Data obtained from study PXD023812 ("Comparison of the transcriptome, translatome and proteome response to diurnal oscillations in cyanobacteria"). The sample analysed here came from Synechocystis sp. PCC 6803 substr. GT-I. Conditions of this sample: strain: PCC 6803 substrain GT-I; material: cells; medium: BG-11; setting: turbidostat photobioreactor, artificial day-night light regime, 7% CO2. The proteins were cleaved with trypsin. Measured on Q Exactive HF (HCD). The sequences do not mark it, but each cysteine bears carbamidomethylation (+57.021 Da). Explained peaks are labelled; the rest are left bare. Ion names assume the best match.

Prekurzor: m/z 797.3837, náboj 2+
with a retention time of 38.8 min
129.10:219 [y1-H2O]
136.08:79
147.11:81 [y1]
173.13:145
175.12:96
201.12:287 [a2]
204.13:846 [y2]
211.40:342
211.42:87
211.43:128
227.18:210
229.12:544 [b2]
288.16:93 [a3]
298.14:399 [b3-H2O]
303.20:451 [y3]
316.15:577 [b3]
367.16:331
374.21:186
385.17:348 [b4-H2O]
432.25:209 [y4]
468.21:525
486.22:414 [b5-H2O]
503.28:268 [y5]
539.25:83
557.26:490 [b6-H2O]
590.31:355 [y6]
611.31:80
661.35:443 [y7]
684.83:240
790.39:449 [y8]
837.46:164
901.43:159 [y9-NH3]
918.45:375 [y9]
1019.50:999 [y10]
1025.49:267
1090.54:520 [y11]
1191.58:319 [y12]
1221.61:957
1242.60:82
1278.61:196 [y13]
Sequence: S[Formyl]LSSTATQEASAEVGK
Chance of being right: 0.35
Next best: [Formyl]-SLSSTATQEASAEVGK - 0.30; SLS[Formyl]STATQEASAEVGK - 0.20
These differ only in where the modification sits.
From protein: Large ribosomal subunit protein uL18 (rplR, P73305) | Protein positions: 64-79 | Species: Synechocystis sp.